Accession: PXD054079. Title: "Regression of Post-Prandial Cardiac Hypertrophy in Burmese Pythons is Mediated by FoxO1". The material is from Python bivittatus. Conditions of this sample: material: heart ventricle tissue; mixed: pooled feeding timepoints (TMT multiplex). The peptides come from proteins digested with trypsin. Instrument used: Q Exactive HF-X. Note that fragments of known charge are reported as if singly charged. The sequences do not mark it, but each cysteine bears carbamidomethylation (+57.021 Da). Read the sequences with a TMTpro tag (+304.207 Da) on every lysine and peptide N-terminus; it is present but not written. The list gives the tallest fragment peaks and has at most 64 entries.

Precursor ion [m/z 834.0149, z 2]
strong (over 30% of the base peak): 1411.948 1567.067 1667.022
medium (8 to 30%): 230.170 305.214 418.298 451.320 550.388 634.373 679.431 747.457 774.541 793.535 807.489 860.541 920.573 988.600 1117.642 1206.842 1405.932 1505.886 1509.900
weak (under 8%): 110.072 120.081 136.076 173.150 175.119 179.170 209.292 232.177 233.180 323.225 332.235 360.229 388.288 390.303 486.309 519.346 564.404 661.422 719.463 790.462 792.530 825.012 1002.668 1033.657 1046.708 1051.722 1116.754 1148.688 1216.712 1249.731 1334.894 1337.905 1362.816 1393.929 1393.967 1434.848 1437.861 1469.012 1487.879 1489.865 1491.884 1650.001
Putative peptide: LTDILQEVK
Confidence: secure, 99%
Theoretical neutral mass: 1666.0162 Da
Mass error: -0.6 ppm
Explained intensity: 43%
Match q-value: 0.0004
Protein's organism: Python bivittatus
Residues whose order the peaks leave open: none
Marked peaks: {"intact tag": 305.214, "a1": 390.303, "b1": 418.298, "y1": 451.320, "b2": 519.346, "y2": 550.388, "b3": 634.373, "y3-H2O": 661.422, "y3": 679.431, "a4": 719.463, "b4": 747.457, "y4-NH3": 790.462, "y4": 807.489, "precursor-H2O(2+)": 825.012, "b5": 860.541, "y5": 920.573, "b6": 988.600, "y6": 1033.657, "b7": 1117.642, "y7": 1148.688, "b8": 1216.712, "y8": 1249.731, "precursor": 1667.022}